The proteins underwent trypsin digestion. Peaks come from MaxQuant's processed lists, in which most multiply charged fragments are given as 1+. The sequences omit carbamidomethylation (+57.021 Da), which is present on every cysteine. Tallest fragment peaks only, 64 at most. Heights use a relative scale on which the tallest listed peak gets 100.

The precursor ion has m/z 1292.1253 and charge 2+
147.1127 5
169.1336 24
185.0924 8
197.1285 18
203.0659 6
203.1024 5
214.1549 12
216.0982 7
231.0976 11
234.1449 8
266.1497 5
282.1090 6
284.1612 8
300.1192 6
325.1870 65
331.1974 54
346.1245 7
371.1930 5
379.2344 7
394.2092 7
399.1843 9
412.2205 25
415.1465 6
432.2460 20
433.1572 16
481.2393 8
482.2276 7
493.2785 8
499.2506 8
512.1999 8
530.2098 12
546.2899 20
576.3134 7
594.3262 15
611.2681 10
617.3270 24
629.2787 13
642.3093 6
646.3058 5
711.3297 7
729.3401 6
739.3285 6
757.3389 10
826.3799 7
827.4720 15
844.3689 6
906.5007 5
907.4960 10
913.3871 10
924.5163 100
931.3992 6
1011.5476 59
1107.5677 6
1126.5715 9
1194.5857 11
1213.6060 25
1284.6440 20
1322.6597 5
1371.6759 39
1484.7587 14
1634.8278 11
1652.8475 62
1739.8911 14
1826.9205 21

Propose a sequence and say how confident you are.
1) TEDSPVQSSPALSASDSPPLANTPSK (confidence 0.99)

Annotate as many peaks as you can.
147.1127 y1; 169.1336 internal PV-CO; 185.0924 internal SP; 197.1285 internal PV; 203.0659 internal DS; 203.1024 a2; 216.0982 internal QS; 231.0976 b2; 234.1449 y2; 266.1497 internal SPV-H2O; 282.1090 internal DSP-H2O; 284.1612 internal SPV; 300.1192 internal DSP; 325.1870 internal PVQ; 331.1974 y3; 346.1245 b3; 379.2344 internal PPLA; 412.2205 internal SPVQ; 415.1465 b4-H2O; 432.2460 y4; 433.1572 b4; 493.2785 internal PPLAN; 499.2506 internal PVQSS; 512.1999 b5-H2O; 530.2098 b5; 546.2899 y5; 594.3262 internal PPLANT; 611.2681 b6-H2O; 617.3270 y6; 629.2787 b6; 729.3401 a7; 739.3285 b7-H2O; 757.3389 b7; 844.3689 b8; 906.5007 y9-H2O; 907.4960 y9-NH3; 913.3871 b9-H2O; 924.5163 y9; 931.3992 b9; 1011.5476 y10; 1126.5715 y11; 1213.6060 y12; 1284.6440 y13; 1371.6759 y14; 1484.7587 y15; 1634.8278 y17-H2O; 1652.8475 y17; 1739.8911 y18; 1826.9205 y19